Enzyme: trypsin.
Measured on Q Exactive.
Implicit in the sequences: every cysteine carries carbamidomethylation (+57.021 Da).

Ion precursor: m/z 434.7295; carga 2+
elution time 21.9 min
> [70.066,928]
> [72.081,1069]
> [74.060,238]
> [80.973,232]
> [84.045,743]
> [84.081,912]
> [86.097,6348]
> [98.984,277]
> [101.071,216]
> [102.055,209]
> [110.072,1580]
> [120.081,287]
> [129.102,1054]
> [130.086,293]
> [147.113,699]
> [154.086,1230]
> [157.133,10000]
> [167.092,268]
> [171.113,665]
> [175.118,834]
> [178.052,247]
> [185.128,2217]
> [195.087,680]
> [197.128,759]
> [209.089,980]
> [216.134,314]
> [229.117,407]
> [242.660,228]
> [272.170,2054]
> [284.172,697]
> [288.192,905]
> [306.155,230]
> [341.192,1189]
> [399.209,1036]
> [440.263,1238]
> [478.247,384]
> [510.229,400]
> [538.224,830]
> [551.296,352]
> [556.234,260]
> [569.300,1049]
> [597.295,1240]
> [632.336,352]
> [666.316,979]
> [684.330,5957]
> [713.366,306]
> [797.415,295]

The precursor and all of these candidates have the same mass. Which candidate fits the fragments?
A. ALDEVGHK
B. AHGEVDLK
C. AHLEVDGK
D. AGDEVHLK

Answer: A (ALDEVGHK).

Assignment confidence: very strong
Assignments:
72.08	imm(V)
84.05	imm(E-H2O)
84.08	imm(K-NH3)
86.10	imm(L/I)
102.06	imm(E)
110.07	imm(H)
129.10	y1-H2O
130.09	y1-NH3
147.11	y1
157.13	a2
167.09	internal GH-CO
185.13	b2
195.09	internal GH
229.12	internal LD
284.17	y2
341.19	y3
399.21	y7^2
440.26	y4
551.30	y5-H2O
569.30	y5
666.32	y6-H2O
684.33	y6
797.42	y7